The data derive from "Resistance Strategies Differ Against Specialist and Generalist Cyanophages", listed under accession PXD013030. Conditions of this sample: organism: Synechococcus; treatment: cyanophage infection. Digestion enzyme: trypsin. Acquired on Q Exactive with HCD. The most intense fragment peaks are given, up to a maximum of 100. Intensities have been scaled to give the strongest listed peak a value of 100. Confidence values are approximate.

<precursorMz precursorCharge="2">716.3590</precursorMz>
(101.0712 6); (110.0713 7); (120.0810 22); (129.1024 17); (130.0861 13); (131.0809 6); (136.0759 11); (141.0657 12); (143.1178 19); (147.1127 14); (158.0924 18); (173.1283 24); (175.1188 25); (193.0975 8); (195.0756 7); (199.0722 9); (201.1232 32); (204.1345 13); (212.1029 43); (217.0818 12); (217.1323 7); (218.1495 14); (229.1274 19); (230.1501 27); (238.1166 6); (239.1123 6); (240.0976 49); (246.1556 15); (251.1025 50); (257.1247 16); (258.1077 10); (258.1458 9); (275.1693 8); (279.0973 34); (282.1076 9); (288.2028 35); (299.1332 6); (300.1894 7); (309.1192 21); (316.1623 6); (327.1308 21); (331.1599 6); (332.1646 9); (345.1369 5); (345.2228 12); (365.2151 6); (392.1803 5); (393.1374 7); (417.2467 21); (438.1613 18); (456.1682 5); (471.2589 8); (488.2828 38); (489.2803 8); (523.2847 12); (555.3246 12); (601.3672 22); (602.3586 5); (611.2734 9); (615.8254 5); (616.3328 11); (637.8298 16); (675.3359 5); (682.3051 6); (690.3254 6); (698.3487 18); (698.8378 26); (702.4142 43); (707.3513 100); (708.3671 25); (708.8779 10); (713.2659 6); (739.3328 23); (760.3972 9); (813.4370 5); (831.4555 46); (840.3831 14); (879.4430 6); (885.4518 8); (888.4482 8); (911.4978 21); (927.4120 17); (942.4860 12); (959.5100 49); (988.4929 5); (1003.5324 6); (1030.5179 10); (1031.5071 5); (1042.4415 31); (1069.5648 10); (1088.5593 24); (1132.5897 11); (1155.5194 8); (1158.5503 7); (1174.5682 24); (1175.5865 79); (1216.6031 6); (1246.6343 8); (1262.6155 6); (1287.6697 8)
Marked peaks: {"imm Q": 101.0712, "a1": 158.0924, "y1": 175.1188, "int. SE-18": 199.0722, "int. SE": 217.0818, "a2": 229.1274, "b2-18": 239.1123, "b2-17": 240.0976, "b2": 257.1247, "int. EQ": 258.1077, "y2": 288.2028, "a3": 316.1623, "b3-17": 327.1308, "y3": 417.2467, "b4-17": 456.1682, "y4-17": 471.2589, "y4": 488.2828, "y5": 601.3672, "y6": 702.4142, "precursor-18^2": 707.3513, "y7": 831.4555, "b8-17": 927.4120, "y8-17": 942.4860, "y8": 959.5100, "y9": 1088.5593, "y10": 1175.5865, "y11": 1246.6343}
Putative peptide: (+57.02)-QASEQETLAELR (low)